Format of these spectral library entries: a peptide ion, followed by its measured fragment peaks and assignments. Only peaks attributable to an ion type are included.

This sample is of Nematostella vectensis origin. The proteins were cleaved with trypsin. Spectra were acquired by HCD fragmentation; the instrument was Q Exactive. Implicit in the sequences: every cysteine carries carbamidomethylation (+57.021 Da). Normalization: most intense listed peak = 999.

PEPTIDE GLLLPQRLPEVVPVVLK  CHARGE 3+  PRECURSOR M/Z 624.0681
129.102	236	y1-H2O
130.086	73	y1-NH3
143.118	356	a2
147.113	123	y1
169.133	70	VP-CO internal
171.113	300	b2
197.129	124	VP internal
199.181	71	LL-CO internal
227.102	50	PE internal
227.175	41	LL internal
260.197	179	y2
284.197	543	b3
296.196	130	VVP internal
359.264	71	y3
382.220	38	PQR internal
495.304	37	LPQR internal
555.386	208	y5
721.396	37	PQRLPE internal
737.460	999	y13++
794.001	154	y14++
850.545	57	y15++
979.619	43	y9
P(correct): 99%

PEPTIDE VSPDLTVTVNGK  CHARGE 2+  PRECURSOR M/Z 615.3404
86.097	86	immonium L/I
129.102	37	y1-H2O
147.112	22	y1
157.097	28	SP-CO internal
159.113	252	a2
185.092	147	SP internal
187.108	203	b2
204.134	55	y2
213.087	644	PD internal
300.120	41	SPD internal
301.150	22	y3-NH3
318.178	154	y3
326.171	295	PDL internal
413.203	41	SPDL internal
417.247	32	y4
427.218	78	PDLT internal
513.283	114	y10-H2O++
518.293	240	y5
522.289	999	y10++
565.804	91	y11++
617.362	195	y6
718.409	386	y7
831.492	238	y8
946.518	175	y9
1043.571	149	y10
P(correct): 99%

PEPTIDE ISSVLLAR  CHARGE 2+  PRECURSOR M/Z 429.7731
60.045	23	immonium S
72.081	174	immonium V
86.097	999	immonium L/I
173.129	134	a2
175.119	126	y1
183.112	24	b2-H2O
201.123	81	b2
246.156	26	y2
270.145	42	b3-H2O
359.239	52	y3
472.325	99	y4
571.393	28	y5
658.424	99	y6
745.456	95	y7
P(correct): 99%